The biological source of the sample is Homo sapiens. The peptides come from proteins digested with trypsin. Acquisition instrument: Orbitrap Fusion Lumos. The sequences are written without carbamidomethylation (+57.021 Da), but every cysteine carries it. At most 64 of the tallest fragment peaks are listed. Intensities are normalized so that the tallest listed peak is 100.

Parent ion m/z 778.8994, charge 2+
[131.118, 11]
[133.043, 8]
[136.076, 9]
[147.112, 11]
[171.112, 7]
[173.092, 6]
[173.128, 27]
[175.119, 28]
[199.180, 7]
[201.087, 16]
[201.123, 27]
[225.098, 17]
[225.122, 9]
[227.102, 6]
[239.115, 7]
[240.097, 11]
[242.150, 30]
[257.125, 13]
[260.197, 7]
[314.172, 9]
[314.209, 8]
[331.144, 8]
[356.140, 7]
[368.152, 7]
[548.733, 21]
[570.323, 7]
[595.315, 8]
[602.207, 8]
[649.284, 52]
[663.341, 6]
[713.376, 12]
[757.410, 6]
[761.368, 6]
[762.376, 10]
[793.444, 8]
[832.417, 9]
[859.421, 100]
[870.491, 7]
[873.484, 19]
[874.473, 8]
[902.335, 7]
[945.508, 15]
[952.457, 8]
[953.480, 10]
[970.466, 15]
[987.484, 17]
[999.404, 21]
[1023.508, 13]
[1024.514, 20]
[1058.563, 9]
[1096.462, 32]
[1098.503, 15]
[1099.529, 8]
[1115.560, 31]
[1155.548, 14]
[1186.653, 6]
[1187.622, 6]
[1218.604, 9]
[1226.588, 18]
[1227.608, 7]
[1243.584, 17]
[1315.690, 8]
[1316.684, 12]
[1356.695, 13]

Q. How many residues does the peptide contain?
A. It contains 13 residues.

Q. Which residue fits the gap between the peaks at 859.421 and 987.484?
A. The difference is 128.063, which corresponds to glutamine (Q), residue mass 128.059.

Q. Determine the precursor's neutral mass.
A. 1555.784 Da, obtained as 2 × (m/z − 1.00728).

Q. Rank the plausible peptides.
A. TVLQQQPIPMMDR
Match confidence: 0.99
Could also be: -

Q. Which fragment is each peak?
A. 859.421 -> y7 | 649.284 -> y5 | 1115.560 -> y9 | 175.119 -> y1 | 173.128 -> a2 | 201.123 -> b2 | 1226.588 -> y10-NH3 | 987.484 -> y8 | 1243.584 -> y10 | 1098.503 -> y9-NH3 | 970.466 -> y8-NH3 | 1356.695 -> y11 | 762.376 -> y6 | 314.209 -> b3 | 570.323 -> b5
Another precursor seems to contribute: LLLCGGAPLSATTQR [z=2] - 663.341 -> y6 | 873.484 -> y8 | 1058.563 -> y11 | 1218.604 -> y12